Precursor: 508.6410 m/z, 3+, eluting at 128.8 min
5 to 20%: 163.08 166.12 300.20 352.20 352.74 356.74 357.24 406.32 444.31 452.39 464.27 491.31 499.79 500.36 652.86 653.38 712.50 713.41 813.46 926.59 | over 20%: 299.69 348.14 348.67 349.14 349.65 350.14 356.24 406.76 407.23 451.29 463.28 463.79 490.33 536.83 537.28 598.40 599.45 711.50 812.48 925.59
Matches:
* [iTRAQ8plex]-SAHLVNFK[iTRAQ8plex] [0.95]
Mods: an iTRAQ 8-plex tag on the N-terminus and an iTRAQ 8-plex tag on K8 | Theoretical neutral mass: 1522.9081 Da | Intensity explained: 51% | Backbone bonds with an ion: 5 of 7 | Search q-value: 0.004 | From protein: Nicotinamide phosphoribosyltransferase (Nampt, Q80Z29) | Position in protein: 209-216 | Protein's organism: Rattus norvegicus | Precursor neutral mass: 1522.901 Da | Order taken from the database: S1-A2, H3-L4
Assigned peaks: 299.69 -> y2(2+); 356.74 -> y3(2+); 406.32 -> y4(2+); 407.23 -> b5(2+); 451.29 -> y1; 452.39 -> y1 isotope; 463.28 -> b2; 463.79 -> b6(2+); 537.28 -> b7(2+); 598.40 -> y2; 599.45 -> y2 isotope; 713.41 -> b4; 812.48 -> b5; 813.46 -> b5 isotope

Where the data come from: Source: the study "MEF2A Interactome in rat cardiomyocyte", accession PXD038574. The analysed material came from Rattus norvegicus. Recorded for this sample: strain: Sprague Dawley; material: primary neonatal cardiomyocytes; treatment: anti-Flag immunoprecipitation; medium: DMEM/F12 with 10% fetal bovine serum; mixed conditions: 3 Flag-MEF2A transfected and 3 non-transfected control IPs. Enzyme used for proteolysis: trypsin. The peptide ions were fragmented by CID; the mass spectrometer was Orbitrap Fusion. The fragment scans are low resolution (about ±0.5 m/z).